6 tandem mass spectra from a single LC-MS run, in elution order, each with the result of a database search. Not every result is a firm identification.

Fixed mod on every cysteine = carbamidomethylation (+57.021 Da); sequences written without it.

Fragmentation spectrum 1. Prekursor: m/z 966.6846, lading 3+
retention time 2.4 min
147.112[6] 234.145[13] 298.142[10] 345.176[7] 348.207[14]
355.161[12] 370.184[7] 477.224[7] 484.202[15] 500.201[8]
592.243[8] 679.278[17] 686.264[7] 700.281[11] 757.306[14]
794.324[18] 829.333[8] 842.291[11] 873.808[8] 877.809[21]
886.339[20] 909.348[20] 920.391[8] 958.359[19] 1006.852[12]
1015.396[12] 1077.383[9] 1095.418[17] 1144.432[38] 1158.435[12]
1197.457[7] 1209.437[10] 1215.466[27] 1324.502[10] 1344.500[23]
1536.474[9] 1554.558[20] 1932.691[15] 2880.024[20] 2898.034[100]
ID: DAPAESDAEEEAEDDDNEGDDSDNESK, 99%
PTMs: none; Monoisotopic mass: 2897.0238 Da
Fragment matches: 147.112: y1, 234.145: y2, 477.224: y4, 679.278: y6, 794.324: y7, 909.348: y8, 1095.418: y10, 1209.437: y11, 1324.502: y12, 1554.558: y14, 842.291: y15 2+, 877.809: y16 2+, 1006.852: y18 2+, 355.161: b4, 484.202: b5, 686.264: b7, 757.306: b8, 886.339: b9, 1015.396: b10, 1144.432: b11, 1215.466: b12, 1344.500: b13, 1932.691: b18, 345.176: y3-H2O, 1077.383: y10-H2O, 1197.457: b12-H2O, 2898.034: prec, 298.142: int PAE, 500.201: int PAESD

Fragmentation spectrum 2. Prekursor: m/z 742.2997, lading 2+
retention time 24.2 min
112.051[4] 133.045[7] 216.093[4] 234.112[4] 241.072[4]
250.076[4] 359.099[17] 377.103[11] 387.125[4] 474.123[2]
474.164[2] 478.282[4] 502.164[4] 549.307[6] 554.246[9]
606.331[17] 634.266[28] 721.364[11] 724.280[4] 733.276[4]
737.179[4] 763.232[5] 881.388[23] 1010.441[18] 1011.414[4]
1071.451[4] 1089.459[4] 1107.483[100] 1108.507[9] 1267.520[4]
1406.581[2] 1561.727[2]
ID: DTCPECDGAGFVR, 99%
PTMs: only the fixed ones; Monoisotopic mass: 1482.5868 Da
Fragment matches: 478.282: y4, 549.307: y5, 606.331: y6, 721.364: y7, 881.388: y8, 1010.441: y9, 1107.483: y10, 554.246: y10 2+, 1267.520: y11, 634.266: y11 2+, 474.164: b4, 763.232: b6, 1089.459: y10-H2O, 359.099: b3-H2O

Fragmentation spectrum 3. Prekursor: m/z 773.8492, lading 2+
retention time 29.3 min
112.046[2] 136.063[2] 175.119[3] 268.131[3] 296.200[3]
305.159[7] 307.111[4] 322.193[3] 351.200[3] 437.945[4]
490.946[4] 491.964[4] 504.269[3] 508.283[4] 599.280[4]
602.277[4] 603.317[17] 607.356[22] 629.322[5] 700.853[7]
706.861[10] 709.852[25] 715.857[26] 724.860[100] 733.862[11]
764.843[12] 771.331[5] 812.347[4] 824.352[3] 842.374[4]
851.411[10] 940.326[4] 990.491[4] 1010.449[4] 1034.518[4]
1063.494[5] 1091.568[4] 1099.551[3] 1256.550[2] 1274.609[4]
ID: SSS[+79.9663]PTREDVSVFR, 65%; alternatively S[+79.9663]SSPTREDVSVFR, 20%; alternatively SS[+79.9663]SPTREDVSVFR, 10%
Same sequence; the site is what is uncertain.
Fragment matches for the first candidate: 175.119: y1, 322.193: y2, 508.283: y4, 607.356: y5, 851.411: y7, 504.269: y8 2+, 603.317: y10 2+, 940.326: b8, 305.159: y2-NH3, 990.491: y8-NH3, 1091.568: y9-NH3, 842.374: b8-H3PO4, 1274.609: b12-H3PO4, 724.860: prec-H3PO4 2+, 764.843: prec-H2O 2+, 599.280: int PTRED

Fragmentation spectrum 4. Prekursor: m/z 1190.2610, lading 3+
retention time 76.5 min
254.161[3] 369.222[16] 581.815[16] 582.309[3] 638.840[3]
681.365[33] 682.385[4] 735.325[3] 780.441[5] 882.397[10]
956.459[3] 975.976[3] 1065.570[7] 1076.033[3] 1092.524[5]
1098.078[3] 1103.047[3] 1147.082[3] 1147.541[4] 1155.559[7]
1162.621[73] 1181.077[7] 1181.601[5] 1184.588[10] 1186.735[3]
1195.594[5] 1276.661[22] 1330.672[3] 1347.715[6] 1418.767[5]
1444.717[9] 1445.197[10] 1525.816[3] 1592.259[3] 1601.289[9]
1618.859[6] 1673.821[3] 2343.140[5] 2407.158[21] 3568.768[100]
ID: RPS[+79.9663]QSVFPISLDDLSDISLAANPPSTVPTNPPR, 50%; alternatively RPSQS[+79.9663]VFPISLDDLSDISLAANPPSTVPTNPPR, 35%
Same sequence; the site is what is uncertain.
Fragment matches for the first candidate: 369.222: y3, 681.365: y6, 780.441: y7, 1065.570: y10, 1162.621: y11, 581.815: y11 2+, 1276.661: y12, 638.840: y12 2+, 1347.715: y13, 1418.767: y14, 1618.859: y16, 1195.594: y23 2+, 254.161: b2, 735.325: b6, 882.397: b7, 1092.524: b9, 975.976: b17 2+, 1076.033: b19 2+, 2407.158: b22, 1444.717: b27 2+, 1330.672: y13-NH3, 1103.047: b20-NH3 2+, 1098.078: b21-H3PO4 2+, 1592.259: b30-NH3 2+, 1184.588: prec-NH3 3+, 3568.768: prec

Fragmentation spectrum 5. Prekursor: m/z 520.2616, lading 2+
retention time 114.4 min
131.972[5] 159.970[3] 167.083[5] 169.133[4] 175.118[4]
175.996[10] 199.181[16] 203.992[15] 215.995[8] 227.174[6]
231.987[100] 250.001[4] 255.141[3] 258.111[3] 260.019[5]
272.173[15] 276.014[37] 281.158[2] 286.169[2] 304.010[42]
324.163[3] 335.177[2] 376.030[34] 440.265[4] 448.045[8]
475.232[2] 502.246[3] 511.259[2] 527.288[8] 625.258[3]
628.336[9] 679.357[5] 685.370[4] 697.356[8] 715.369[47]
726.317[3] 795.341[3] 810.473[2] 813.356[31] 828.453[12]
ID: IISTSVS[+79.9663]PR, 80%; alternatively IISTS[+79.9663]VSPR, 15%
Same sequence; the site is what is uncertain.
Fragment matches for the first candidate: 175.118: y1, 272.173: y2, 726.317: y6, 813.356: y7, 227.174: b2, 255.141: y2-NH3, 440.265: y4-H3PO4, 527.288: y5-H3PO4, 628.336: y6-H3PO4, 715.369: y7-H3PO4, 795.341: y7-H2O, 828.453: y8-H3PO4, 199.181: a2, 511.259: prec-H2O 2+

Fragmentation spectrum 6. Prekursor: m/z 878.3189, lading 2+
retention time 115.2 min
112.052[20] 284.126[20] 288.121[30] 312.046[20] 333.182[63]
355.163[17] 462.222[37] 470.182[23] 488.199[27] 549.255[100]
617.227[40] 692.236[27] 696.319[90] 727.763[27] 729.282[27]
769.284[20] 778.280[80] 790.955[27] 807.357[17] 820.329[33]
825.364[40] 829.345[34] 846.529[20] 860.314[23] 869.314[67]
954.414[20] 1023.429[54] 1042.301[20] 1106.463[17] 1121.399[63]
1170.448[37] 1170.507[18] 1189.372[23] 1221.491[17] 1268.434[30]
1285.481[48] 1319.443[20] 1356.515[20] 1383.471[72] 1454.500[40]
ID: EATADM[+15.9949]S[+79.9663]EEFSEGEK, 99%
PTMs: oxidation on M6 and phosphorylation on S7; Monoisotopic mass: 1754.6230 Da
Fragment matches: 333.182: y3, 462.222: y4, 549.255: y5, 696.319: y6, 825.364: y7, 954.414: y8, 1121.399: y9, 1268.434: y10, 1383.471: y11, 692.236: y11 2+, 1454.500: y12, 727.763: y12 2+, 778.280: y13 2+, 488.199: b5, 807.357: y7-H2O, 1023.429: y9-H3PO4, 1170.448: y10-H3PO4, 1285.481: y11-H3PO4, 1356.515: y12-H3PO4, 729.282: y13-H3PO4 2+, 769.284: y13-H2O 2+, 284.126: b3-H2O, 355.163: b4-H2O, 470.182: b5-H2O, 617.227: b6-H2O, 1042.301: b9-H2O, 1189.372: b10-H2O, 829.345: prec-H3PO4 2+, 869.314: prec-H2O 2+, 288.121: int TAD

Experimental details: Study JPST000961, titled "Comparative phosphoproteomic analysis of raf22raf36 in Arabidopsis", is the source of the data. This one is from Arabidopsis thaliana. The protease used was trypsin. Spectra from TripleTOF 5600.